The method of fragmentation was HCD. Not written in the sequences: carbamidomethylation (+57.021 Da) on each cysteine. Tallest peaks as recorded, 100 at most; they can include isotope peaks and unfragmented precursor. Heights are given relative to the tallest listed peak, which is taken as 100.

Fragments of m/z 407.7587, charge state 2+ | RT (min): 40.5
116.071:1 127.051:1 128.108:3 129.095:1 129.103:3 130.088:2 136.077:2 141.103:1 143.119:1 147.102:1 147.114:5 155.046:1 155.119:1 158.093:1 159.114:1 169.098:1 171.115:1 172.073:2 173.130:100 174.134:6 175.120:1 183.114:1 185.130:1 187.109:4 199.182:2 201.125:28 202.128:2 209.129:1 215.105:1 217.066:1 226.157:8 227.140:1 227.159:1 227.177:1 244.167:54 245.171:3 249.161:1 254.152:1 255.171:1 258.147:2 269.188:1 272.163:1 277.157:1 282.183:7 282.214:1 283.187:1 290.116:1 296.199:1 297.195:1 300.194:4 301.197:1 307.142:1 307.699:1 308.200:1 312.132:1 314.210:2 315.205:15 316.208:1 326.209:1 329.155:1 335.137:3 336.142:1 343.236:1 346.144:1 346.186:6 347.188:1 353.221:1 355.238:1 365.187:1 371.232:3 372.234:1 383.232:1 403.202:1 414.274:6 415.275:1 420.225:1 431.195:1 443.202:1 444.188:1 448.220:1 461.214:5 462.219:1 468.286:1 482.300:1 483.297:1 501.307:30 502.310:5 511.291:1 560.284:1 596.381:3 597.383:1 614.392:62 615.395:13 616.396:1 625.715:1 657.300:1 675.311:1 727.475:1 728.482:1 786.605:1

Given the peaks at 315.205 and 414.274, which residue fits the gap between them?
Observed 99.069, residue mass 99.068, matched to valine (V).

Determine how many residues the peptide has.
The peptide has 8 residues.

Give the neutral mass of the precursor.
M = (m/z − 1.00728) × 2 = 813.503 Da.

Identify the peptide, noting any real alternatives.
SLLSVAPK (99%)

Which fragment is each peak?
173.130 a2, 614.392 y6, 244.167 y2, 501.307 y5, 201.125 b2, 315.205 y3, 615.395 y6 iso1, 226.157 y2-H2O, 282.183 internal-LSV-H2O, 414.274 y4, 174.134 a2 iso1, 502.310 y5 iso1, 147.114 y1, 300.194 internal-LSV, 187.109 internal-SV, 596.381 y6-H2O, 129.103 y1-H2O, 245.171 y2 iso1, 371.232 internal-LSVA, 258.147 internal-SVA, 199.182 internal-LL-CO, 314.210 b3, 202.128 b2 iso1, 130.088 y1-NH3, 727.475 y7, 316.208 y3 iso1, 169.098 internal-AP, 297.195 y3-H2O, 415.275 y4 iso1, 141.103 internal-AP-CO, 227.177 internal-LL, 283.187 internal-LSV-H2O iso1, 159.114 internal-SV-CO, 307.699 y6²⁺, 227.140 y2-NH3, 383.232 b4-H2O, 597.383 y6-H2O iso1, 483.297 y5-H2O, 616.396 y6 iso2, 296.199 b3-H2O, 355.238 y7-H2O²⁺, 227.159 y2-H2O iso1, 301.197 internal-LSV iso1, 171.115 internal-VA, 728.482 y7 iso1, 372.234 internal-LSVA iso1, 183.114 b2-H2O, 143.119 internal-VA-CO, 482.300 b5-H2O, 308.200 y6²⁺ iso1
Probable co-eluting peptide: GNYLVDVDGNR [z=3] - 172.073 b2, 175.120 y1, 335.137 b3, 346.186 y3, 448.220 b4, 461.214 y4, 560.284 y5, 675.311 y6